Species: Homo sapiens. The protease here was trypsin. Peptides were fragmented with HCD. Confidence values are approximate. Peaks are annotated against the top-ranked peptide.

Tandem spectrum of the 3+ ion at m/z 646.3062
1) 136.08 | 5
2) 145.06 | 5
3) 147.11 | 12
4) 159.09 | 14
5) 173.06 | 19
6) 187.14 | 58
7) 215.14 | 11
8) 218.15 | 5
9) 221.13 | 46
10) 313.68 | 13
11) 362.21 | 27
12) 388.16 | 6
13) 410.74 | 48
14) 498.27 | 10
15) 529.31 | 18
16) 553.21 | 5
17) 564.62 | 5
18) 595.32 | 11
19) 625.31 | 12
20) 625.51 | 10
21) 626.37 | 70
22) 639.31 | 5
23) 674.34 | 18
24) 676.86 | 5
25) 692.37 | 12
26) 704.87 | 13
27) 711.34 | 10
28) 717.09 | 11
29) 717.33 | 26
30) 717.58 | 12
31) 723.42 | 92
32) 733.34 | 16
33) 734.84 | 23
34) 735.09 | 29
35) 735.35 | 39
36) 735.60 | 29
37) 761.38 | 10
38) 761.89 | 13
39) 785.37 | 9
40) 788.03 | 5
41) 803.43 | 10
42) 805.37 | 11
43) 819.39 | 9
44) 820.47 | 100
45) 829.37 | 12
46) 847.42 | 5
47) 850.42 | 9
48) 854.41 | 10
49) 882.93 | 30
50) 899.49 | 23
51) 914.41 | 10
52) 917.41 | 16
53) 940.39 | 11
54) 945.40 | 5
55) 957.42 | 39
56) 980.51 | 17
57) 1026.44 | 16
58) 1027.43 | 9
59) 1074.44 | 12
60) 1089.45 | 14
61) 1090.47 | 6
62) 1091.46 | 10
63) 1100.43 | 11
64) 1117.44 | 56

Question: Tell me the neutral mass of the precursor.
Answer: The m/z less the proton mass (1.00728), all multiplied by 3, is 1935.897 Da.

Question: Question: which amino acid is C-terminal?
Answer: Lysine [K].

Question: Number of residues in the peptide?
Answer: 16 amino acid residues.

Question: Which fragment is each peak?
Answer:
a1 145.06
y1 147.11
imm. W 159.09
b1 173.06
y5^2 313.68
y6^2 362.21
a3 388.16
y7^2 410.74
y4 529.31
y5 626.37
y6 723.42
y13^2 761.38
y13^2 13C 761.89
y7-17 803.43
y7 820.47
b7 829.37
y15^2 882.93
b8-17 940.39
b8 957.42
y8 980.51
a9 1089.45
b9-17 1100.43
b9 1117.44

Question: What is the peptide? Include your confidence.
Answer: (carb)-EGWERAGQC(cam)PPPPERK [0.99]